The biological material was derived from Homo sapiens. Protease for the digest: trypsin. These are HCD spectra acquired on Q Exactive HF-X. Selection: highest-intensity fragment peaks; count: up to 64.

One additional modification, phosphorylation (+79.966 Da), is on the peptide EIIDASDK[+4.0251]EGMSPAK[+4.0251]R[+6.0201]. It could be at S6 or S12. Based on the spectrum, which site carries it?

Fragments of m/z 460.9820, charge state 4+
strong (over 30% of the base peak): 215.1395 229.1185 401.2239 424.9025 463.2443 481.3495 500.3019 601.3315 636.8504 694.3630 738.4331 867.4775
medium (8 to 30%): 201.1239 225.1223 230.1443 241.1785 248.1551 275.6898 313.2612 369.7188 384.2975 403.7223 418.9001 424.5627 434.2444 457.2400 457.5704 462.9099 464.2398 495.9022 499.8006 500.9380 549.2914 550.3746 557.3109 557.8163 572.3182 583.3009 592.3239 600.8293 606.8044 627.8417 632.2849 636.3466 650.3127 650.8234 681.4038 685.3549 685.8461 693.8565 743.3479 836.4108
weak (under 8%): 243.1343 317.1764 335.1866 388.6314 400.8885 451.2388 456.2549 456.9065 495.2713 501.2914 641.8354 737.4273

The site of modification is S12; the peptide is EIIDASDK[+4.0251]EGMS[+79.9663]PAK[+4.0251]R[+6.0201]. Looking at y9^2 at 549.2914, y10^2 at 606.8044 and y7 at 836.4108, the match is with S12, not with S6.

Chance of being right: 99%
Annotated peaks: [(201.1239, "internal-ID-28"), (215.1395, "a2"), (225.1223, "b2-18"), (229.1185, "internal-ID"), (241.1785, "y4^2"), (243.1343, "b2"), (248.1551, "internal-DK[+4.0251]"), (275.6898, "y5-98^2"), (313.2612, "y2"), (317.1764, "internal-SDK[+4.0251]-18"), (335.1866, "internal-SDK[+4.0251]"), (369.7188, "y7-98^2"), (384.2975, "y3"), (434.2444, "y8-98^2"), (481.3495, "y4"), (495.9022, "y13^3"), (500.3019, "y9-98^2"), (549.2914, "y9^2"), (550.3746, "y5-98"), (557.8163, "y10-98^2"), (601.3315, "y11-98^2"), (606.8044, "y10^2"), (636.8504, "y12-98^2"), (685.8461, "y12^2"), (694.3630, "y13-98^2"), (738.4331, "y7-98"), (743.3479, "y13^2"), (836.4108, "y7"), (867.4775, "y8-98")]